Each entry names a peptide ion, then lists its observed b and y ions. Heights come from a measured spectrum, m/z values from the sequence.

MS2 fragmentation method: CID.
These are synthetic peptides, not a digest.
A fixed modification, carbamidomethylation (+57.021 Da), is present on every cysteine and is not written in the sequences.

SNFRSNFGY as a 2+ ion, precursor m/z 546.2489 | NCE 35
182.081 : 34% [y1]
202.082 : 14% [b2]
239.103 : 52% [y2]
253.130 : 1% [b4++]
349.151 : 6% [b3]
372.177 : 1% [y6++]
386.171 : 23% [y3]
427.201 : 7% [b7++]
445.711 : 4% [y7++]
455.712 : 22% [b8++]
500.214 : 4% [y4]
502.733 : 4% [y8++]
505.252 : 20% [b4]
587.246 : 10% [y5]
592.284 : 4% [b5]
706.327 : 31% [b6]
743.347 : 21% [y6]
853.395 : 100% [b7]
890.416 : 33% [y7]
910.417 : 65% [b8]

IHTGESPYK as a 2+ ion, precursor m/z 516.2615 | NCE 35
147.113 : 1% [y1]
205.113 : 1% [b4++]
251.150 : 55% [b2]
310.176 : 1% [y2]
312.155 : 1% [y5++]
313.151 : 1% [b6++]
340.666 : 1% [y6++]
352.198 : 11% [b3]
361.677 : 1% [b7++]
391.190 : 1% [y7++]
407.229 : 5% [y3]
409.219 : 1% [b4]
443.209 : 1% [b8++]
459.719 : 38% [y8++]
494.261 : 16% [y4]
538.262 : 5% [b5]
623.304 : 2% [y5]
625.294 : 3% [b6]
680.325 : 21% [y6]
722.347 : 1% [b7]
781.373 : 100% [y7]
885.410 : 6% [b8]
918.432 : 1% [y8]

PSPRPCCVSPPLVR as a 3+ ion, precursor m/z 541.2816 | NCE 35
175.119 : 1% [y1]
185.092 : 5% [b2]
194.139 : 1% [y3++]
242.666 : 1% [y4++]
268.153 : 1% [b5++]
274.187 : 1% [y2]
282.145 : 1% [b3]
291.192 : 5% [y5++]
334.708 : 1% [y6++]
348.168 : 1% [b6++]
384.242 : 1% [y7++]
387.271 : 1% [y3]
428.184 : 8% [b7++]
438.246 : 1% [b4]
464.258 : 2% [y8++]
477.718 : 6% [b8++]
484.324 : 5% [y4]
521.234 : 14% [b9++]
569.760 : 1% [b10++]
581.377 : 16% [y5]
592.799 : 2% [y10++]
618.287 : 1% [b11++]
668.409 : 12% [y6]
670.850 : 2% [y11++]
674.829 : 1% [b12++]
695.329 : 1% [b6]
719.376 : 100% [y12++]
724.363 : 5% [b13++]
762.892 : 19% [y13++]
767.477 : 6% [y7]
855.360 : 1% [b7]
927.508 : 1% [y8]
954.428 : 2% [b8]
1041.460 : 1% [b9]
1087.539 : 1% [y9]
1138.513 : 1% [b10]
1184.591 : 1% [y10]
1348.650 : 1% [b12]

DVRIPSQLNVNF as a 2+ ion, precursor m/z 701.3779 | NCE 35
280.129 : 20% [y2]
371.204 : 16% [b3]
379.198 : 5% [y3]
455.261 : 1% [b8++]
484.288 : 43% [b4]
493.241 : 7% [y4]
512.283 : 8% [b9++]
561.817 : 42% [b10++]
581.341 : 3% [b5]
594.330 : 7% [y10++]
606.325 : 9% [y5]
618.838 : 100% [b11++]
643.864 : 2% [y11++]
668.373 : 8% [b6]
734.383 : 3% [y6]
796.431 : 15% [b7]
821.415 : 1% [y7]
909.515 : 22% [b8]
918.468 : 41% [y8]
1023.558 : 11% [b9]
1031.552 : 11% [y9]
1122.627 : 48% [b10]
1187.653 : 2% [y10]
1236.670 : 3% [b11]
1286.722 : 1% [y11]

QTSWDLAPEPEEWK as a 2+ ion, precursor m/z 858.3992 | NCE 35
317.146 : 1% [b3]
333.192 : 3% [y2]
462.235 : 2% [y3]
493.235 : 1% [y8++]
503.225 : 2% [b4]
591.277 : 1% [y4]
618.252 : 4% [b5]
688.330 : 21% [y5]
700.330 : 2% [y11++]
731.336 : 7% [b6]
794.370 : 6% [y13++]
802.373 : 19% [b7]
817.373 : 5% [y6]
899.426 : 1% [b8]
914.425 : 100% [y7]
985.463 : 46% [y8]
1028.468 : 9% [b9]
1098.547 : 17% [y9]
1125.521 : 1% [b10]
1213.573 : 10% [y10]
1254.564 : 1% [b11]
1383.606 : 9% [b12]
1399.653 : 4% [y11]
1486.685 : 4% [y12]
1569.686 : 3% [b13]
1587.733 : 1% [y13]

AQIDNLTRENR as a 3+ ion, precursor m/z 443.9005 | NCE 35
175.119 : 1% [y1]
200.103 : 11% [b2]
209.606 : 1% [y3++]
287.656 : 1% [y4++]
289.162 : 1% [y2]
313.187 : 2% [b3]
338.180 : 1% [y5++]
394.722 : 1% [y6++]
418.204 : 1% [y3]
428.214 : 1% [b4]
451.744 : 2% [y7++]
456.749 : 1% [b8++]
509.257 : 20% [y8++]
521.270 : 1% [b9++]
542.257 : 1% [b5]
565.799 : 100% [y9++]
574.306 : 1% [y4]
578.291 : 1% [b10++]
629.829 : 1% [y10++]
655.341 : 1% [b6]
675.353 : 1% [y5]
756.389 : 1% [b7]
788.437 : 1% [y6]
912.490 : 1% [b8]

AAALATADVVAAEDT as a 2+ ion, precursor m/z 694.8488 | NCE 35
214.119 : 3% [b3]
235.092 : 11% [y2]
327.203 : 13% [b4]
364.135 : 31% [y3]
398.240 : 16% [b5]
435.172 : 16% [y4]
499.287 : 11% [b6]
506.209 : 57% [y5]
570.325 : 22% [b7]
605.278 : 31% [y6]
685.352 : 7% [b8]
704.346 : 2% [y7]
784.420 : 36% [b9]
819.373 : 20% [y8]
883.488 : 87% [b10]
890.410 : 17% [y9]
954.525 : 37% [b11]
991.458 : 19% [y10]
1025.563 : 100% [b12]
1062.495 : 14% [y11]
1154.605 : 33% [b13]
1175.579 : 7% [y12]
1246.616 : 1% [y13]
1269.632 : 5% [b14]

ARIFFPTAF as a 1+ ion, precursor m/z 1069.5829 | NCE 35
338.171 : 3% [y3]
341.230 : 8% [b3]
435.224 : 73% [y4]
488.298 : 23% [b4]
582.292 : 30% [y5]
635.366 : 76% [b5]
729.361 : 3% [y6]
732.419 : 7% [b6]
833.467 : 21% [b7]
842.445 : 4% [y7]
904.504 : 100% [b8]
998.546 : 5% [y8]